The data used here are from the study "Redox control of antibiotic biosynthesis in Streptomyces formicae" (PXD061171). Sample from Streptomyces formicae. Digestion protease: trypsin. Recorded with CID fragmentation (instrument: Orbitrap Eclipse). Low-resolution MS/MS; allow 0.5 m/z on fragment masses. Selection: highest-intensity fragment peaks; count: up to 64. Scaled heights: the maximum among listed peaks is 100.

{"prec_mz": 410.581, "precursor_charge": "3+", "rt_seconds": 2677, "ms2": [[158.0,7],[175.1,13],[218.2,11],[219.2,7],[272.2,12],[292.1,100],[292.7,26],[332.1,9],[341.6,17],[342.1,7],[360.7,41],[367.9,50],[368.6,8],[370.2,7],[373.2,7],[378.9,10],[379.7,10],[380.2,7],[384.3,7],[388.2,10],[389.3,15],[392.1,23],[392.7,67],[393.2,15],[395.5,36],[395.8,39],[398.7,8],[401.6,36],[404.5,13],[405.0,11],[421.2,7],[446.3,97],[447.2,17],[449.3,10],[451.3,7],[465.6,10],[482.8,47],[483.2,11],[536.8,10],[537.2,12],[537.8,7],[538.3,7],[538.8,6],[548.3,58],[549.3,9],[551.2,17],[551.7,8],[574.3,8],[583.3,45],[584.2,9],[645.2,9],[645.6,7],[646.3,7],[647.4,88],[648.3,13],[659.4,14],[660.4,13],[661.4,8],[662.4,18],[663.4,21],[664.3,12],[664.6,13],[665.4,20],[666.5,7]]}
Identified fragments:
* 175.1 = y1 +R
* 389.3 = y3 +LT
* 446.3 = y4 +G
* 583.3 = y5 +H
* 292.1 = y5++
* 341.6 = y6++ +V
* 449.3 = b2 +(tmtpro)-SG
* 548.3 = b3 +V
* 647.4 = b4 +V
* 392.7 = b5++ +H
* 665.4 = y6-NH3
* 447.2 = y4 13C
* 549.3 = b3 13C
* 584.2 = y5 13C
* 648.3 = b4 13C
* 666.5 = y6-NH3 13C
Top candidate: (tmtpro)-SGVVHGLTR
Confidence: high, 99%
Elemental formula: C47[13C]7H93N15[15N]2O15
Calculated mass: 1228.7213 Da
Share of listed intensity explained: 46%
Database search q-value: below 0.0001
Protein: Threonine--tRNA ligase (thrS, A0A291Q4A5)
Organism: Streptomyces formicae
Order taken from the database: S1-G2, L7-T8